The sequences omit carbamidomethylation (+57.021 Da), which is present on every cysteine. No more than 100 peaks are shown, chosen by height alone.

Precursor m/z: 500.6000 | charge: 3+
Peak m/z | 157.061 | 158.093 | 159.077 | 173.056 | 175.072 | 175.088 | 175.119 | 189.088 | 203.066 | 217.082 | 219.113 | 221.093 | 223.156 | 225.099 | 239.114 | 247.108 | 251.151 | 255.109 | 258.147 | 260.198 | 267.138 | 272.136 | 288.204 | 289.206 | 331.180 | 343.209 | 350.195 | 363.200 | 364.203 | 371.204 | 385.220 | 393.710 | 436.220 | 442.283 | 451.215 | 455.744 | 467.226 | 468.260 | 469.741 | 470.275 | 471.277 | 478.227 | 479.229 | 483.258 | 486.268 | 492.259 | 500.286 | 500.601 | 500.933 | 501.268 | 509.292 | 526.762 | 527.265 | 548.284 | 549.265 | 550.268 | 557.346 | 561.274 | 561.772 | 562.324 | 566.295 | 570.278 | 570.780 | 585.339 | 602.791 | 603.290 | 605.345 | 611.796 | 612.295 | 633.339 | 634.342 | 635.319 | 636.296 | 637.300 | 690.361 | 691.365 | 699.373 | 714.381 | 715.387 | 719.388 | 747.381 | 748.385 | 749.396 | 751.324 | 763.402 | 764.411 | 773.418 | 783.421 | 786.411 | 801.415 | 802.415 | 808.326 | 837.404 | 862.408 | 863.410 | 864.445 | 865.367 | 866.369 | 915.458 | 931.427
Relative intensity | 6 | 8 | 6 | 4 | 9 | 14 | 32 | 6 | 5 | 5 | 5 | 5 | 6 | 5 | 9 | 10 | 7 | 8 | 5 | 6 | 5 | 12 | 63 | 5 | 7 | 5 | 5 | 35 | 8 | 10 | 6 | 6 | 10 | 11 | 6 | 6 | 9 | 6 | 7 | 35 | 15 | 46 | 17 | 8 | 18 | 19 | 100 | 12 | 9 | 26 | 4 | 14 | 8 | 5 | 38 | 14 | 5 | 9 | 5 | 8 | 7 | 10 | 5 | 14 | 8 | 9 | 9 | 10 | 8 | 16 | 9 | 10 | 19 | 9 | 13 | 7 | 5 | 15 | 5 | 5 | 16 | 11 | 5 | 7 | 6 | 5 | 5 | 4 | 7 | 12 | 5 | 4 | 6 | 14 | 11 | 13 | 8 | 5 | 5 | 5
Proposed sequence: RDLTVESHNSTLK
Match probability: 0.99
Next best: -
Share of listed intensity explained: 22%
Bond coverage: 10 of 12
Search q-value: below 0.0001
Precursor neutral mass: 1498.778 Da
Order not shown by the fragments: R1-D2, L12-K13
Peak identities: {"255.109": "b2-NH3", "260.198": "y2", "272.136": "b2", "350.195": "y6 2+", "385.220": "b3", "393.710": "y7 2+", "468.260": "b4-H2O", "469.741": "b8 2+", "486.268": "b4", "500.601": "p 3+", "500.933": "p 3+ isotope", "526.762": "b9 2+", "527.265": "b9 2+ isotope", "557.346": "a5", "561.274": "b10-H2O 2+", "561.772": "b10-H2O 2+ isotope", "562.324": "y5", "570.278": "b10 2+", "570.780": "b10 2+ isotope", "585.339": "b5", "611.796": "b11-H2O 2+", "612.295": "b11-H2O 2+ isotope", "699.373": "y6", "714.381": "b6", "715.387": "b6 isotope", "773.418": "a7", "786.411": "y7", "801.415": "b7", "802.415": "b7 isotope", "915.458": "y8"}

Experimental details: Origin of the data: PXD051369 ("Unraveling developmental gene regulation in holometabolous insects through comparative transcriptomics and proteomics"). This sample is of Bombyx mori origin. Recorded for this sample: material: whole animal; time: pupa, day 3 post-pupation; stage: pupa. The protein sample was treated with trypsin for digestion. Note that the data were acquired on Orbitrap Exploris 480 with HCD fragmentation.